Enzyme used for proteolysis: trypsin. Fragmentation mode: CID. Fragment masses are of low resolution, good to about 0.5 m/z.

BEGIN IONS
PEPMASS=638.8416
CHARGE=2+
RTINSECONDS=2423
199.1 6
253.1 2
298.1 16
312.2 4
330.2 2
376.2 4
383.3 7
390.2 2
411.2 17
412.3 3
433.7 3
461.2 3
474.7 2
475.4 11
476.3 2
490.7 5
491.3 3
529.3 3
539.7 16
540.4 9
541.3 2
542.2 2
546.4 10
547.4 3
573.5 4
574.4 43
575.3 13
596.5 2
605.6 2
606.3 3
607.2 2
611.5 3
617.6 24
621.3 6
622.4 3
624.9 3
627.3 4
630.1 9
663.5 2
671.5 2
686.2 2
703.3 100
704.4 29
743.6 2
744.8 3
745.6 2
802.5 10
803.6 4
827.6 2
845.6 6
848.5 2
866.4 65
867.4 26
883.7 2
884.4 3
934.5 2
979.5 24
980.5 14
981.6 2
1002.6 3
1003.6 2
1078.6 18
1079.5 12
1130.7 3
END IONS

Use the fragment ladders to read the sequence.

Neutral mass 1275.669 Da (precursor m/z 638.8416, 2+).

y ions read from the C-terminal end; the starting point is water plus a proton (19.018):
y? 390.2: +371.2 = a gap of unknown composition
y? 606.3: +216.1 = tentatively C + L/I, or D + T, or E + S, order unknown
y? 703.3: +97.0 = P
y? 866.4: +163.1 = Y
y? 979.5: +113.1 = L/I
y? 1078.6: +99.1 = V
Difference between MH+ and the last y ion: 198.1 = tentatively P + T, or V + V, order unknown

In the b series, reading runs from the N-terminus and begins at a proton (1.007):
b2 199.1: +198.1 = tentatively P + T, or V + V, order unknown
b3 298.1: +99.0 = V
b4 411.2: +113.1 = L/I
b5 574.4: +163.2 = Y
b? 1002.6: +428.2 = a gap of unknown composition
MH+ less water exceeds the last b ion by 256.1, corresponding to maybe K/Q + K/Q

The complement of y 390.2 lies 115.1 from b 1002.6: D

What the steps support is <gap 198.1>VLYP<gap 216.1>D<gap 256.1>; they leave the rest open. L = Leu or Ile.

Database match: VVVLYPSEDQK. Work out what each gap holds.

VV accounts for the 198.1 gap (calc. 198.137).
SE accounts for the 216.1 gap (calc. 216.075).
QK accounts for the 256.1 gap (calc. 256.154).
Its calculated mass is 1275.671 Da, and the precursor gives 1275.669.

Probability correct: 0.99
Peaks accounted for:
  199.1 b2
  298.1 b3
  383.3 a4
  390.2 y3
  411.2 b4
  412.3 b4+i
  433.7 y7^2
  539.7 y9^2
  546.4 a5
  574.4 b5
  575.3 b5+i
  606.3 y5
  607.2 y5+i
  630.1 parent-H2O^2
  686.2 y6-NH3
  703.3 y6
  704.4 y6+i
  866.4 y7
  867.4 y7+i
  979.5 y8
  980.5 y8+i
  1002.6 b9
  1003.6 b9+i
  1078.6 y9
  1079.5 y9+i